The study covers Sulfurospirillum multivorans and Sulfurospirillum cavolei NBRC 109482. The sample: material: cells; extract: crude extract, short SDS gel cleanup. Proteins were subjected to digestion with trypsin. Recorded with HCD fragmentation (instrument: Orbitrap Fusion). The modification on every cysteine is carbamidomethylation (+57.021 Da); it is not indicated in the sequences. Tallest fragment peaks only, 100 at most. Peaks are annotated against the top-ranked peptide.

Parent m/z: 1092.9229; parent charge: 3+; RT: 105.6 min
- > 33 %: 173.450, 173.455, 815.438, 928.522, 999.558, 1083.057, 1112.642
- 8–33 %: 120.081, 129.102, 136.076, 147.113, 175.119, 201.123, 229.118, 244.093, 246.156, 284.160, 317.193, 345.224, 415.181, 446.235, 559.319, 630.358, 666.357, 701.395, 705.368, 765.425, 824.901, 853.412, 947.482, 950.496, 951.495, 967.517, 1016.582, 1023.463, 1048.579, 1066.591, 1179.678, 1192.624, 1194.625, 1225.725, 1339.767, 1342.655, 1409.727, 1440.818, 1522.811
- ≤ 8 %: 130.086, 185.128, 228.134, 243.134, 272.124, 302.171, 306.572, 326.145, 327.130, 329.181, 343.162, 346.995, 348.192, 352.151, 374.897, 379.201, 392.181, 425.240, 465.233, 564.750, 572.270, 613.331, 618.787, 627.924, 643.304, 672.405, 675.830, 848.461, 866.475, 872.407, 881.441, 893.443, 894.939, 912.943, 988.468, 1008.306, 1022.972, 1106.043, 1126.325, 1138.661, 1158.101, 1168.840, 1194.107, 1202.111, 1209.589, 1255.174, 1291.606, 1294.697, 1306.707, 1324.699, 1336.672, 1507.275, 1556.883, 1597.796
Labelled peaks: 175.119 = y1+ | 185.128 = internal-IA | 201.123 = b2+ | 228.134 = internal-NL | 229.118 = internal-ID | 243.134 = internal-IE | 244.093 = internal-DQ | 246.156 = y2+ | 272.124 = internal-EAA | 284.160 = b3-H2O+ | 302.171 = b3+ | 317.193 = y3+ | 329.181 = internal-TNL | 415.181 = internal-DDIA | 446.235 = y4+ | 559.319 = y5+ | 613.331 = y6-NH3+ | 630.358 = y6+ | 666.357 = b6+ | 701.395 = y7+ | 705.368 = b13++ | 765.425 = b7+ | 815.438 = y8+ | 848.461 = b8-H2O+ | 866.475 = b8+ | 928.522 = y9+ | 950.496 = b9-NH3+ | 951.495 = b9-NH3+ iso1 | 967.517 = b9+ | 999.558 = y10+ | 1048.579 = b10-H2O+ | 1066.591 = b10+ | 1083.057 = b20++ | 1112.642 = y11+ | 1179.678 = b11+ | 1225.725 = y12+ | 1294.697 = b12+ | 1339.767 = y13+ | 1409.727 = b13+ | 1440.818 = y14+ | 1522.811 = b14+
Matches:
1. SITIHNVTTVIDDIADQTNLLALNAAIEAAR | 99%
Molecular formula: C141H238N40O49; Explained intensity: 58%; Backbone bonds with an ion: 25 of 30; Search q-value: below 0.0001; Precursor neutral mass: 3275.747 Da; Residues whose order the peaks leave open: S1-I2, I4-N6, A15-Q17